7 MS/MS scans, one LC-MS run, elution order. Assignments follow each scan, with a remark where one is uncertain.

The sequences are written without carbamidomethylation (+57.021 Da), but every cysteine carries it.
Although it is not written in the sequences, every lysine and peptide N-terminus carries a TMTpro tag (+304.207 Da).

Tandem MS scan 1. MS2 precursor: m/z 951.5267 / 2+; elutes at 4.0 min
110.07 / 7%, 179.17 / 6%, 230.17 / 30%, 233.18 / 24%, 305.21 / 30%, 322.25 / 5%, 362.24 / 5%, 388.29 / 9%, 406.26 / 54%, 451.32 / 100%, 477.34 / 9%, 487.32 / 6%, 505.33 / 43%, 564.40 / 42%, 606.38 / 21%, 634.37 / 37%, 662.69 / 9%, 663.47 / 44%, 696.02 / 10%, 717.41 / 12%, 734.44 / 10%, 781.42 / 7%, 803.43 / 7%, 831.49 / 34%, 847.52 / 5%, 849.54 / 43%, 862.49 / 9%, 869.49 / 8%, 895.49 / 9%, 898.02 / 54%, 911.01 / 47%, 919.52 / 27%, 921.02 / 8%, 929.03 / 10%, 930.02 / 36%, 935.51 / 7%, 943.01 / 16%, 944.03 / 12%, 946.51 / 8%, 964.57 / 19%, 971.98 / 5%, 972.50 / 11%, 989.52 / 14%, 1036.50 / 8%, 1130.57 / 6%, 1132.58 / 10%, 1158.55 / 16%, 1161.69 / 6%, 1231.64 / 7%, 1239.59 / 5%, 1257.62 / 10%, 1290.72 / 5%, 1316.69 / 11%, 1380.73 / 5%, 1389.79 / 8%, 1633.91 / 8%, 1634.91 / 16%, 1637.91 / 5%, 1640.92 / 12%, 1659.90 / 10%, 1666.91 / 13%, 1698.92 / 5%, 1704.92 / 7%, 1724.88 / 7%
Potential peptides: {"TVEM(+15.99)R(+0.98)DGEVIK": "90%"}
Ion assignments: cleaved tag 305.21 | b1 406.26 | y1 451.32 | a2 477.34 | b2-18 487.32 | b2 505.33 | y2 564.40 | a3 606.38 | b3 634.37 | y3 663.47 | b4-64 717.41 | b4 781.42 | y5 849.54 | parent-17(2+) 943.01 | y6 964.57 | b6-64 989.52 | b6-17 1036.50 | b8 1239.59

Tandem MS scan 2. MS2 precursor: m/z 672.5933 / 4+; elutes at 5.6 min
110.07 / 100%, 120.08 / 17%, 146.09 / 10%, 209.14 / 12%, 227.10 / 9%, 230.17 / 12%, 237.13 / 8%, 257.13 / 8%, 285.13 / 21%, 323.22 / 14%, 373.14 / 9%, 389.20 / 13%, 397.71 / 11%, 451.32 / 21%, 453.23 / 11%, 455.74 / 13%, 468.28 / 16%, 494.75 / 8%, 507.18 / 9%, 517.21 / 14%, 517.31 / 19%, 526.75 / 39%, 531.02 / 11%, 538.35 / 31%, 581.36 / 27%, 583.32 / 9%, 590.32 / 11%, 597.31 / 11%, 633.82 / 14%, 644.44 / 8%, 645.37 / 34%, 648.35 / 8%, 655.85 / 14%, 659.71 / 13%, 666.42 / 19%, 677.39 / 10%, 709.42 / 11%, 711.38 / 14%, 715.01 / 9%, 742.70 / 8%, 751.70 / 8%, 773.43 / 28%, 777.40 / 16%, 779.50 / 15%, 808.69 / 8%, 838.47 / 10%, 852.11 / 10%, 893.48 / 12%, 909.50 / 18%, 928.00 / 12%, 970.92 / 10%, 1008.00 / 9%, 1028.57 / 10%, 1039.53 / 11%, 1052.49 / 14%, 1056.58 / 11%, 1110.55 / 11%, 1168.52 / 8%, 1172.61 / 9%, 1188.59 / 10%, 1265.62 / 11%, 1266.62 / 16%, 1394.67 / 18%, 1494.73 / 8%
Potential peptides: {"YLQEAFHVEPEEHQQTLQR selected as M+1": "99%"}
Ion assignments: imm H 110.07 | imm F 120.08 | y7(2+) 455.74 | b1 468.28 | y4 517.31 | b2 581.36 | b7(2+) 597.31 | y5 645.37 | b3 709.42 | b9(2+) 711.38 | y6 773.43 | b4 838.47 | b5 909.50 | a6 1028.57 | y8 1039.53 | b6 1056.58 | y10 1265.62 | y10 M+1 1266.62 | y11 1394.67

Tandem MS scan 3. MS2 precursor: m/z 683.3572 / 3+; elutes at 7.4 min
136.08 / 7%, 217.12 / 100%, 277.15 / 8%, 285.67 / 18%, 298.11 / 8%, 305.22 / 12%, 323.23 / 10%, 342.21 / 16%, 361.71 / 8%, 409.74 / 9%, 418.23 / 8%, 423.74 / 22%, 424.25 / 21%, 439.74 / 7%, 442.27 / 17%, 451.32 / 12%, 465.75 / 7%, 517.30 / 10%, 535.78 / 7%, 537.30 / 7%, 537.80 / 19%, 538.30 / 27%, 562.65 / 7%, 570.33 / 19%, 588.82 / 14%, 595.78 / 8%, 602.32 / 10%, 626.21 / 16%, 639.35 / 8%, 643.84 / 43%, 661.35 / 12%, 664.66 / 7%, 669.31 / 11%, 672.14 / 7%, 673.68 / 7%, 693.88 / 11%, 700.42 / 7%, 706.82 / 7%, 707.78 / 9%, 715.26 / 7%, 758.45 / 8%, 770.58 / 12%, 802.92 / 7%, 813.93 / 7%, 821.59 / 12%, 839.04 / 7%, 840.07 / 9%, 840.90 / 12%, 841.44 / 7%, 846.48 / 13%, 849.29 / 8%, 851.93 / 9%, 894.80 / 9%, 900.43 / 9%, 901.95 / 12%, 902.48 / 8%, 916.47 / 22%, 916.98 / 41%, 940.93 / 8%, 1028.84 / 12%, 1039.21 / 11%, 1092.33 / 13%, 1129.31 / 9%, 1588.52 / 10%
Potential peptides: {"HQLYIDETVNSNIPT": "99%"}
Ion assignments: imm Y 136.08 | y2 217.12 | b2-17(2+) 277.15 | b2(2+) 285.67 | b3(2+) 342.21 | b4(2+) 423.74 | b1 442.27 | b6(2+) 537.80 | b2 570.33 | b7(2+) 602.32 | b8-18(2+) 643.84 | b11(2+) 802.92 | b4 846.48 | b13(2+) 916.47 | b13(2+) M+1 916.98

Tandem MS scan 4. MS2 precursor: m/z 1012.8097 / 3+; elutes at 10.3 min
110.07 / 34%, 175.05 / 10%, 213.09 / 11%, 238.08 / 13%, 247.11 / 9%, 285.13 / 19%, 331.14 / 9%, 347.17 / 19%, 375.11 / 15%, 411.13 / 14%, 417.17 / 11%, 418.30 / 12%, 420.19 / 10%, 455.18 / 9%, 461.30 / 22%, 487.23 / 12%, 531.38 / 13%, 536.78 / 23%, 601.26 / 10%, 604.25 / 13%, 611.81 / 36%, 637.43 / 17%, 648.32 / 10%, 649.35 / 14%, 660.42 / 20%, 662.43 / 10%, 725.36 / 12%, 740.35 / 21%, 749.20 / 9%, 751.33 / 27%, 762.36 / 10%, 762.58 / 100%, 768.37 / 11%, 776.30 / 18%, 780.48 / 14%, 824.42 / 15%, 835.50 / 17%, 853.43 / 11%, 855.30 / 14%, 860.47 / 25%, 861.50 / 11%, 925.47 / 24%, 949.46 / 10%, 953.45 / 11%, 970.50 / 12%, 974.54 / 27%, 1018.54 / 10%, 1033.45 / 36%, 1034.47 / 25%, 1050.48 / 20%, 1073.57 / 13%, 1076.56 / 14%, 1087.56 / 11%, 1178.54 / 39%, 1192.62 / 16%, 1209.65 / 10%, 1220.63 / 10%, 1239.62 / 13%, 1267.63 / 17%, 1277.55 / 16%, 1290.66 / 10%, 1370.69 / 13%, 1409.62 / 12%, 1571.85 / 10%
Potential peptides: unassigned

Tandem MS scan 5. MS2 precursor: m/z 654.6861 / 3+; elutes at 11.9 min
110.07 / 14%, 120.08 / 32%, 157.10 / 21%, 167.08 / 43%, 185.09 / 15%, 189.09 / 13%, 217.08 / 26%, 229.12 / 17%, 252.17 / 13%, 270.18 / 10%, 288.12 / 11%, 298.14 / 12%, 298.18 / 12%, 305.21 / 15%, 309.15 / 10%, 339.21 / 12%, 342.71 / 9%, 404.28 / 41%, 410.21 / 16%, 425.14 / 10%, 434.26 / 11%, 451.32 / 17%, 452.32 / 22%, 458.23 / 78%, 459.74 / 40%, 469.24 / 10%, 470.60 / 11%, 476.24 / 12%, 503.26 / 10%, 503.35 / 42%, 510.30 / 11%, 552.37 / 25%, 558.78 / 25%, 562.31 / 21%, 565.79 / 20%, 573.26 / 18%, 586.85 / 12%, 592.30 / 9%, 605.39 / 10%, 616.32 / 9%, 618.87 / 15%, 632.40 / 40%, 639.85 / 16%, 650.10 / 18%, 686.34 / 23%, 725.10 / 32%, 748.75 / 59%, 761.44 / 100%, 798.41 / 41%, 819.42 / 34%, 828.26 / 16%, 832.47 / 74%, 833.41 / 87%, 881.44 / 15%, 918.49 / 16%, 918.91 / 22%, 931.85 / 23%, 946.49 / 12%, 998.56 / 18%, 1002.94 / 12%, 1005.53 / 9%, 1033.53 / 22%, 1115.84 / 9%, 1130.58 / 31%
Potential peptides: {"VVEEAPSIFLDAET(-18.01)R": "60%", "VVEEAPSIFLDAE(-18.01)TR": "25%"}
Ion assignments (top candidate): imm F 120.08 | int(EAP) 298.14 | int(PSI) 298.18 | cleaved tag 305.21 | b1 404.28 | y4 458.23 | b2 503.35 | y10(2+) 565.79 | y5 573.26 | y11-18(2+) 592.30 | b3 632.40 | y6 686.34 | b4 761.44 | b5 832.47 | y7 833.41 | y8 946.49 | b7-18 998.56 | y9 1033.53 | y10 1130.58

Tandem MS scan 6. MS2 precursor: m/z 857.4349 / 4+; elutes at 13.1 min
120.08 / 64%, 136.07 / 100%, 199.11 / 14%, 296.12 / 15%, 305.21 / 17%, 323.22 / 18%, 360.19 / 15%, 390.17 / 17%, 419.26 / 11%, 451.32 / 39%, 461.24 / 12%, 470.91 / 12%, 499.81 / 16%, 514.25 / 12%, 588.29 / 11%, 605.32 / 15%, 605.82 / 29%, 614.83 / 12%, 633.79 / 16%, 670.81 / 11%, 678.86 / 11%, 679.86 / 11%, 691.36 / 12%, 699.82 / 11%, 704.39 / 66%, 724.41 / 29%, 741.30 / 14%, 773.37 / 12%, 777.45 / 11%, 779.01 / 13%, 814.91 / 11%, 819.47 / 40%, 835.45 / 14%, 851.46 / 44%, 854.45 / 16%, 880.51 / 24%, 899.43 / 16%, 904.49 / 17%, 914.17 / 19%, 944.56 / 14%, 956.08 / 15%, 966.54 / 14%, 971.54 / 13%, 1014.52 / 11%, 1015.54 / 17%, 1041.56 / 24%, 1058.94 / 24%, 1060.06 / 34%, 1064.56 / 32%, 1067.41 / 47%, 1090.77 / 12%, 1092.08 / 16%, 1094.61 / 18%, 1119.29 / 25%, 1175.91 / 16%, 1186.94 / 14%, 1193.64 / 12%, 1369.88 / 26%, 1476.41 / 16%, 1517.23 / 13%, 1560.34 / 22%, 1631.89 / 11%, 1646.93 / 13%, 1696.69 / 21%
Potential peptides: {"NGEVFYLTYTPEDVEGNVQLETGDK selected as M+1": "90%"}
Ion assignments: imm F 120.08 | imm Y 136.07 | cleaved tag 305.21 | b1 419.26 | y1 451.32 | b3-17 588.29 | b3 605.32 | b4 704.39 | y4 724.41 | y5-18 835.45 | b5 851.46 | y13(2+) 854.45 | y6 966.54 | b6 1014.52 | y7 1094.61

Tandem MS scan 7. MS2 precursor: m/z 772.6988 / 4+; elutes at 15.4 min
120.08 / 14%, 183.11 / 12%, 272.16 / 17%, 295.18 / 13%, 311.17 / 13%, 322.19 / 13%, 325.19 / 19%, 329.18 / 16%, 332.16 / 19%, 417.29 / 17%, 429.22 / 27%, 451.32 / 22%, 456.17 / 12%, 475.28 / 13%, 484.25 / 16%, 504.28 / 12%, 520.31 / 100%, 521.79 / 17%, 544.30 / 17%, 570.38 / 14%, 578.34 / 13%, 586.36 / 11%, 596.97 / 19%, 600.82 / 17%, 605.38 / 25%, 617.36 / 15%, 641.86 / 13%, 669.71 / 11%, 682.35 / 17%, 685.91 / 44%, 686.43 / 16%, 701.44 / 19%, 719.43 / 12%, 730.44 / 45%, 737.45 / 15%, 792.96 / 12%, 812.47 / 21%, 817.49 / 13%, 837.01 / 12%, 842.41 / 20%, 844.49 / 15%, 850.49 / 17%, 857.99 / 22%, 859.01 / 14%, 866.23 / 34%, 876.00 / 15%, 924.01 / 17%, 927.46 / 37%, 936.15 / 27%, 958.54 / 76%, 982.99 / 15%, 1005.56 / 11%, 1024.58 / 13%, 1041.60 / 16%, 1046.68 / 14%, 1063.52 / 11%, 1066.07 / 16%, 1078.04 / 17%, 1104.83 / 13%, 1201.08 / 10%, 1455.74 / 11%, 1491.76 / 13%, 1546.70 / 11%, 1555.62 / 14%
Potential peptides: {"TNPLNITLPFSFIDYYKK selected as M+1": "99%"}
Ion assignments: imm F 120.08 | int(NIT-18) 311.17 | int(NPL) 325.19 | int(NIT) 329.18 | int(PFS) 332.16 | y1 451.32 | b2 520.31 | y4(2+) 605.38 | b3 617.36 | y6(2+) 719.43 | b4 730.44 | y7(2+) 792.96 | b5 844.49 | y10(2+) 958.54 | b7-17 1041.60 | y3 1046.68

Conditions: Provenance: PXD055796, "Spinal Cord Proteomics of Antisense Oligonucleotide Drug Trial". The sample was taken from Homo sapiens. Conditions of this sample: run type: fraction series; material: spinal cord tissue; extract: high-pH reversed-phase peptide fraction; fraction: 60. Enzymatic digestion was performed using trypsin. How were the spectra acquired? On Orbitrap Astral, using HCD.